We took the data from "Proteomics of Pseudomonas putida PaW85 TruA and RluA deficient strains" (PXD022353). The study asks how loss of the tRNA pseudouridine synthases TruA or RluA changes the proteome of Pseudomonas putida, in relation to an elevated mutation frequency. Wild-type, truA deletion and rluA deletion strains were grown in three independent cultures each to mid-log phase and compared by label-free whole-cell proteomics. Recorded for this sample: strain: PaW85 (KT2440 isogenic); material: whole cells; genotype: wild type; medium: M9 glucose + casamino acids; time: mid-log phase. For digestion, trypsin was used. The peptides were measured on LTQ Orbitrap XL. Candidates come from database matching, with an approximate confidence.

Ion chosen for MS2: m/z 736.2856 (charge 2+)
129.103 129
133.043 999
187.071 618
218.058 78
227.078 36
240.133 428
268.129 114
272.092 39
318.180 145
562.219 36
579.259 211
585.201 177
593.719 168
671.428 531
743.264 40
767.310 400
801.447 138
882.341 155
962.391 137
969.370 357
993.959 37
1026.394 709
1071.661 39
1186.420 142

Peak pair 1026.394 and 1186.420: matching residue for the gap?
The residue matching the gap of 160.026 is cysteine (C) with carbamidomethylation, residue mass 160.031.

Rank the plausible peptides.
{"EGVC[Carbamidomethyl]GSDGMNM[Oxidation]NGK": "probable", "EGVC[Carbamidomethyl]GSDGM[Oxidation]NMNGK": "unlikely"}

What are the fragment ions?
129.10  y1-H2O
133.04  immonium C(cam)
187.07  b2
218.06  internal-C[Carbamidomethyl]G
268.13  b3-H2O
318.18  y3
562.22  y5-NH3
579.26  y5
585.20  y11-NH3²⁺
593.72  y11²⁺
767.31  y7
882.34  y8
962.39  y10-CH4SO
969.37  y9
1026.39  y10
1186.42  y11